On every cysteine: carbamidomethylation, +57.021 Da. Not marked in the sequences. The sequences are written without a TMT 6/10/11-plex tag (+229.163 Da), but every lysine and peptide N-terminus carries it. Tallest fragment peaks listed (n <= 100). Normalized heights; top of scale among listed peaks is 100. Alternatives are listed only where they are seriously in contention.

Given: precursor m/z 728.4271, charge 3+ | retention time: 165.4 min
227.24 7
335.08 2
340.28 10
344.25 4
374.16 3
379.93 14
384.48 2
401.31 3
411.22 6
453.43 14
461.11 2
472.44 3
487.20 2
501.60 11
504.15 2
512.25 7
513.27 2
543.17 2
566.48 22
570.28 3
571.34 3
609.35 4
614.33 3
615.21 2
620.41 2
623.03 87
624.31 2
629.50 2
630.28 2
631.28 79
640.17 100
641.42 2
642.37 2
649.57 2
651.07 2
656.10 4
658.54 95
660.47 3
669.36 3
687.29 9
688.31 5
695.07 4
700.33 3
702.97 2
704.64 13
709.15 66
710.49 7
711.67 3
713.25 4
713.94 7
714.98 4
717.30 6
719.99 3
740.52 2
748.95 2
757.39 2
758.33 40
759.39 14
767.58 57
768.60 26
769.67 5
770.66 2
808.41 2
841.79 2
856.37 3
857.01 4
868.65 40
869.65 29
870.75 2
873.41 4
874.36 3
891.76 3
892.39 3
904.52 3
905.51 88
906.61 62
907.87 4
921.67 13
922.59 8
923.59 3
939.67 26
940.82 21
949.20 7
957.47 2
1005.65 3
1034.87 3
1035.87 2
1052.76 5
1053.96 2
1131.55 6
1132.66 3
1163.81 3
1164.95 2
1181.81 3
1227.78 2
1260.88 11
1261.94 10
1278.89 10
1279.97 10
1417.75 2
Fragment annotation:
y3 +LLR	401.31
y4 +A	472.44
y7 +PVV	767.58
y8 +T	868.65
y9 +A	939.67
y10 +L	1052.76
y11 +E	1181.81
y12 +P	1278.89
y12^2	640.17
b6	758.33
b6^2	379.93
b7 +F	905.51
b7^2	453.43
b9^2 +PE	566.48
b10^2 +L	623.03
b11^2 +A	658.54
b12^2 +T	709.15
y9-18	921.67
y11-18	1163.81
y12-18	1260.88
y13-18^2	704.64
b6 M+1	759.39
y7 M+1	768.60
b7 M+1	906.61
y10 M+1	1053.96
y11-18 M+1	1164.95
y12-18 M+1	1261.94
Peptide: EAASVAFPELATPVVALLR [high]
Mods: only the fixed ones
Elemental formula: C98[13C]4H168N23[15N]O28
Calculated mass: 2182.2564 Da
Error: +1.4 ppm
Share of listed intensity explained: 68%
Backbone bonds with an ion: 9 of 18
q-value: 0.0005
Source protein: Ribosome assembly protein Noc2 (PAPYR_4195, A0ABQ8UNC4)
Observed mass: 2182.259 Da
Specificity: one end was not made by the enzyme

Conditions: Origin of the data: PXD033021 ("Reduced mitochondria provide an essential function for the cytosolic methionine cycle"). The sample was obtained from Paratrimastix pyriformis. The sample: material: cells; tmt channels: differential centrifugation subcellular fractions (LOPIT). Cleavage enzyme: trypsin. Instrument = Orbitrap Fusion; fragmentation = CID. Fragments were measured at unit resolution, so match them within 0.5 m/z.